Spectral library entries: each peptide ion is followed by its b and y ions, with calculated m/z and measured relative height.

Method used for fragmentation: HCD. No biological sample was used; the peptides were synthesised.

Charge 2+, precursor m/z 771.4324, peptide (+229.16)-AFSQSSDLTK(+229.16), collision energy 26
- [301.207,400] (b1+)
- [376.276,360] (y1+)
- [448.276,330] (b2+)
- [477.323,250] (y2+)
- [535.308,220] (b3+)
- [590.407,999] (y3+)
- [663.366,240] (b4+)
- [705.434,80] (y4+)
- [750.398,190] (b5+)
- [792.466,190] (y5+)
- [837.430,80] (b6+)
- [879.498,310] (y6+)
- [952.457,939] (b7+)
- [1007.557,110] (y7+)
- [1065.541,190] (b8+)
- [1094.589,400] (y8+)
- [1166.589,220] (b9+)
- [1241.657,390] (y9+)

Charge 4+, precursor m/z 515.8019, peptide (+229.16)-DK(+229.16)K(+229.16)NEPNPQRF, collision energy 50
- [166.086,200] (y1+)
- [274.153,50] (y4++)
- [322.187,280] (y2+)
- [345.197,879] (b1+)
- [351.731,140] (b2++)
- [353.909,150] (b3+++)
- [391.923,609] (b4+++)
- [434.938,999] (b5+++)
- [450.246,180] (y3+)
- [467.289,270] (b6+++)
- [505.303,659] (b7+++)
- [547.299,689] (y4+)
- [580.340,80] (b9+++)
- [587.382,130] (b4++)
- [651.903,90] (b5++)
- [661.342,150] (y5+)
- [757.451,90] (b7++)
- [758.394,689] (y6+)
- [858.501,60] (y10++)
- [1001.480,70] (y8+)

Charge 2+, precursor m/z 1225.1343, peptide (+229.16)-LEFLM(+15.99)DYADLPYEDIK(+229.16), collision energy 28
- [343.254,192] (b1+)
- [376.276,423] (y1+)
- [472.297,346] (b2+)
- [489.360,845] (y2+)
- [604.387,192] (y3+)
- [619.365,307] (b3+)
- [732.449,384] (b4+)
- [733.429,154] (y4+)
- [879.485,115] (b5+)
- [896.493,77] (y5+)
- [993.545,999] (y6+)
- [994.512,538] (b6+)
- [1106.630,807] (y7+)
- [1157.575,154] (b7+)
- [1221.656,192] (y8+)
- [1228.612,115] (b8+)
- [1292.694,192] (y9+)
- [1343.639,538] (b9+)
- [1455.757,384] (y10+)
- [1456.723,461] (b10+)
- [1570.784,115] (y11+)
- [1717.819,77] (y12+)
- [1960.909,77] (b14+)

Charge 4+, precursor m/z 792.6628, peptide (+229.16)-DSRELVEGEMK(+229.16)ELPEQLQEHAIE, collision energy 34
- [148.060,40] (y1+)
- [261.145,40] (y2+)
- [294.669,50] (b3++)
- [345.197,310] (b1+)
- [359.190,70] (b4++)
- [415.732,30] (b5++)
- [465.266,30] (b6++)
- [469.241,130] (y4+)
- [529.788,140] (b7++)
- [558.298,20] (b8++)
- [578.315,90] (b11+++)
- [597.293,20] (y10++)
- [621.329,509] (b12+++)
- [622.820,120] (b9++)
- [659.024,979] (b13+++)
- [688.340,30] (b10++)
- [691.375,40] (b14+++)
- [726.342,30] (y6+)
- [734.389,539] (b15+++)
- [777.075,999] (b16+++)
- [814.770,460] (b17+++)
- [839.426,20] (y7+)
- [857.456,460] (b18+++)
- [866.969,50] (b11++)
- [900.470,669] (b19+++)
- [931.490,150] (b12++)
- [988.032,180] (b13++)
- [1101.080,80] (b15++)
- [1165.109,120] (b16++)
- [1193.580,30] (y10+)
- [1221.651,50] (b17++)